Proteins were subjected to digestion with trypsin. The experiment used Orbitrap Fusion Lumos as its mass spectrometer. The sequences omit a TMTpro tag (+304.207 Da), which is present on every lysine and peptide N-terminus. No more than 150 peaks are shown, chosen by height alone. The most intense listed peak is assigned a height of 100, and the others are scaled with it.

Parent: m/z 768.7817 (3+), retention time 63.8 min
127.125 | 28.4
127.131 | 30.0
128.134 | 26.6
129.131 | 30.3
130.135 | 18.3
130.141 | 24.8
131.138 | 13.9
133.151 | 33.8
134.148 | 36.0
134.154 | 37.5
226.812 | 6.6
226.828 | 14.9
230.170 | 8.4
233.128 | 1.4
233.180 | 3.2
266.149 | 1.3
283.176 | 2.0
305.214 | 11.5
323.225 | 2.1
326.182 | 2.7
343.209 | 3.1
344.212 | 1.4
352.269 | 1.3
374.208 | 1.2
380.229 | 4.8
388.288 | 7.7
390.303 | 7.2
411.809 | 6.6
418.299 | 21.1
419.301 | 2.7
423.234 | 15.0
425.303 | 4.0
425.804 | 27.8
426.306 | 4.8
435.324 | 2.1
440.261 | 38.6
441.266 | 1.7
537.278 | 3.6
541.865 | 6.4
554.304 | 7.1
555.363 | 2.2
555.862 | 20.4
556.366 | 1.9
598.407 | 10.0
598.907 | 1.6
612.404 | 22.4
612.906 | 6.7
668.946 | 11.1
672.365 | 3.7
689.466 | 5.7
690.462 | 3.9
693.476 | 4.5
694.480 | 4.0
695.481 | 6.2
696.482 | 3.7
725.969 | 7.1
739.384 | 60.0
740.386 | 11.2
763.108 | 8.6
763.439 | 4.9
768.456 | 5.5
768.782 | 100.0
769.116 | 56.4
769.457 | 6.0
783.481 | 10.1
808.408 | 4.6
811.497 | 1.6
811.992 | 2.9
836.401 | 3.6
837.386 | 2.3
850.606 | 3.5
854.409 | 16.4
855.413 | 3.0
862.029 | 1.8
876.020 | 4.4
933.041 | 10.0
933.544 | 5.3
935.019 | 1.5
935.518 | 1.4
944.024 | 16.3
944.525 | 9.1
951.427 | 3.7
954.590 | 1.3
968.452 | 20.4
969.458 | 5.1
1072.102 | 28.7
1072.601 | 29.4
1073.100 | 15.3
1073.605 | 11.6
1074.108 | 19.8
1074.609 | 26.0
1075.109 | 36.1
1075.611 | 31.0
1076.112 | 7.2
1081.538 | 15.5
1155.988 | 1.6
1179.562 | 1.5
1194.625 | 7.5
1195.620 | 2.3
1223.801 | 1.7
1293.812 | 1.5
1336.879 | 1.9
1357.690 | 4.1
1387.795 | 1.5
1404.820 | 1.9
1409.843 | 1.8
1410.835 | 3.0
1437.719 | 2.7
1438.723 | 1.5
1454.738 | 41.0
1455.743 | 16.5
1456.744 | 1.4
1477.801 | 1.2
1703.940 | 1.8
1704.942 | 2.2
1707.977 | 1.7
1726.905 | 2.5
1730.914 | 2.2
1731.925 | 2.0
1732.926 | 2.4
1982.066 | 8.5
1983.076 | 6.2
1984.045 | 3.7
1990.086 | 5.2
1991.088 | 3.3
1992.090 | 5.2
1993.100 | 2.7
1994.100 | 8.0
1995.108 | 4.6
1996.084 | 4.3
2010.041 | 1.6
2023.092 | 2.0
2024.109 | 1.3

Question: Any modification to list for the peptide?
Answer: Yes. The peptide carries the following: deamidation on N8.

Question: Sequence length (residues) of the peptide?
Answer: 15 residues long.

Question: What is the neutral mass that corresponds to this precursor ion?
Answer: It is 2303.323 Da, since (m/z − 1.00728) × 3 gives that value.

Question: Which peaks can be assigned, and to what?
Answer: 343.209 y3 +PAR, 440.261 y4 +P, 554.304 y5 +N, 739.384 y7 +GQ, 854.409 y8 +N(deam), 968.452 y9 +N, 1081.538 y10 +L, 1194.625 y11 +L, 1357.690 y12 +Y, 1454.738 y13 +P, 944.024 y14^2 +K, 418.299 b1 +I, 850.606 b2 +K, 425.804 b2^2, 555.862 b4^2 +PY, 1223.801 b5 +L, 612.404 b5^2, 1336.879 b6 +L, 668.946 b6^2, 725.969 b7^2 +N, 783.481 b8^2 +N(deam), 811.992 b9^2 +G, 876.020 b10^2 +Q, 933.041 b11^2 +N, 326.182 y3-17, 423.234 y4-17, 537.278 y5-17, 837.386 y8-17, 951.427 y9-17, 1437.719 y13-17, 390.303 a1, 763.108 precursor-17^3, 768.782 precursor^3, 266.149 internal PPA, 374.208 internal PYL, 305.214 intact tag, 127.125 reporter, 127.131 reporter, 128.134 reporter, 129.131 reporter, 130.135 reporter, 130.141 reporter, 131.138 reporter, 133.151 reporter, 134.148 reporter, 134.154 reporter, 344.212 y3 isotope, 419.301 b1 isotope, 426.306 b2^2 isotope, 441.266 y4 isotope, 556.366 b4^2 isotope, 612.906 b5^2 isotope, 740.386 y7 isotope, 763.439 precursor-17^3 isotope, 769.116 precursor^3 isotope, 769.457 precursor^3 2nd isotope, 855.413 y8 isotope, 933.544 b11^2 isotope, 944.525 y14^2 isotope, 969.458 y9 isotope, 1195.620 y11 isotope, 1438.723 y13-17 isotope, 1455.743 y13 isotope, 1456.744 y13 2nd isotope

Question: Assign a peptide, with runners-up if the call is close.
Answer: IKPYLLNN(deam)GQNPPAR (confident, 99%)

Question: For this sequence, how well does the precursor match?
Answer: Computed m/z 768.7822, giving -0.6 ppm error.

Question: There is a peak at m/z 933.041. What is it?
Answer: m/z 933.041: b11^2, the first 11 residues (IKPYLLNNGQN), charge 2+.

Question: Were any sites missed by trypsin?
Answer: None present.

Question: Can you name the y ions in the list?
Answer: y3, y4, y5, y7, y8, y9, y10, y11, y12, y13 and y14.